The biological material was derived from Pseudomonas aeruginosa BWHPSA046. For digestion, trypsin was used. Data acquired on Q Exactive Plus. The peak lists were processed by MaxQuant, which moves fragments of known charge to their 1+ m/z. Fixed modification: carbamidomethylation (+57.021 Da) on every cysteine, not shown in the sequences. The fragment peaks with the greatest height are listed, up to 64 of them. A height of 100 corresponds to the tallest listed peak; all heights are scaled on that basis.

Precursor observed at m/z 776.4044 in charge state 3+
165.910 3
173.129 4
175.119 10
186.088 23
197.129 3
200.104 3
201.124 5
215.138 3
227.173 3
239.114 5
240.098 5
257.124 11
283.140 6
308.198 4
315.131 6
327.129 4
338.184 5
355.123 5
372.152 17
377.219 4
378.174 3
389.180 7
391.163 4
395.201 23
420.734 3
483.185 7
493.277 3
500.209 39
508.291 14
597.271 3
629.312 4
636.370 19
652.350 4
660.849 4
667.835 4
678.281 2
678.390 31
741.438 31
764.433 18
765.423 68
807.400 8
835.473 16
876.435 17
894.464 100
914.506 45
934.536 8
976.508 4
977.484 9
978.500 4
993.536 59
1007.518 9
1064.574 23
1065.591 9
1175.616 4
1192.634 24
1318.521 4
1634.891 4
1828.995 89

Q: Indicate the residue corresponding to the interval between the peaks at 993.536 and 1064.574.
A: The gap comes to 71.038. The residue that fits is alanine (A), residue mass 71.037.

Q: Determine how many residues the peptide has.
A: Its length is 22 residues.

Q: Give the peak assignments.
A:
  175.12 y1+ +R
  338.18 y2+ +Y
  395.20 y3+ +G
  508.29 y4+ +L
  678.39 y6+ +GL
  765.42 y7+ +S
  894.46 y8+ +E
  993.54 y9+ +V
  1064.57 y10+ +A
  1192.63 y11+ +Q
  660.85 y12++ +Q
  914.51 y17++
  186.09 b2+ +AN
  257.12 b3+ +A
  372.15 b4+ +D
  500.21 b5+ +Q
  807.40 b8+ +PPL
  1007.52 b10+ +SL
  378.17 y3-NH3+
  976.51 y9-NH3+
  1175.62 y11-NH3+
  239.11 b3-H2O+
  240.10 b3-NH3+
  355.12 b4-NH3+
  483.19 b5-NH3+
  173.13 internal LS-CO
  200.10 internal QA
  201.12 internal LS
  308.20 internal PPL
  315.13 internal ADQ
  636.37 internal PPLSLQ

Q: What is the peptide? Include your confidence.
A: {"ANADQPPLSLQQAVESGLLGYR": "very high, 99%"}